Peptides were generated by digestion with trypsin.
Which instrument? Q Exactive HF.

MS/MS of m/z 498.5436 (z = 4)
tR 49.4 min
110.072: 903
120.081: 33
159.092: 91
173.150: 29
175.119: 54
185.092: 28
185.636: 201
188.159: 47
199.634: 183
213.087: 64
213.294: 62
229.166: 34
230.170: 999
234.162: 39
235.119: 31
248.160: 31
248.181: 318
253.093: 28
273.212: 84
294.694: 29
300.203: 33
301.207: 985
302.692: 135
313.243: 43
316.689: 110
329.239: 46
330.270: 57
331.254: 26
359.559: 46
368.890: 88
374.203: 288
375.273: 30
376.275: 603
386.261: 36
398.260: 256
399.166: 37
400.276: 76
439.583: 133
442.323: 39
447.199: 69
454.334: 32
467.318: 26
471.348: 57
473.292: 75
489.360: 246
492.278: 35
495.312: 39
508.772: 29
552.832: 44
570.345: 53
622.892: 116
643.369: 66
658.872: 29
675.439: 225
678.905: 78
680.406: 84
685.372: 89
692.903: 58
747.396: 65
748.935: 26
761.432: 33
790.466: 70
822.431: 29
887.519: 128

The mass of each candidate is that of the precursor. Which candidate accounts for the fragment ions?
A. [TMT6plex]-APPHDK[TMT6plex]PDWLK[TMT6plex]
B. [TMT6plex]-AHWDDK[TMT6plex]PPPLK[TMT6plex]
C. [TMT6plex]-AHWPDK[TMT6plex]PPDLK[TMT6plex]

(A)

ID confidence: 0.99
Ion assignments: 230.170: intact tag, 301.207: b1, 110.072: imm(H), 376.275: y1, 374.203: b5++, 398.260: b2, 489.360: y2, 675.439: y3, 439.583: b8+++, 887.519: y5, 622.892: y6++, 316.689: b4++, 159.092: imm(W), 685.372: DK[TMT6plex]PD internal, 368.890: b6+++, 273.212: a1, 680.406: y7++, 473.292: DK[TMT6plex] internal, 790.466: y4, 447.199: PPHD internal, 747.396: b5, 213.087: PD internal, 471.348: y2-H2O, 570.345: DK[TMT6plex]P internal, 552.832: b6++, 495.312: b3, 399.166: PDW internal, 235.119: PH internal, 658.872: b8++, 253.093: HD internal, 185.092: PD-CO internal, 467.318: a3, 748.935: y8++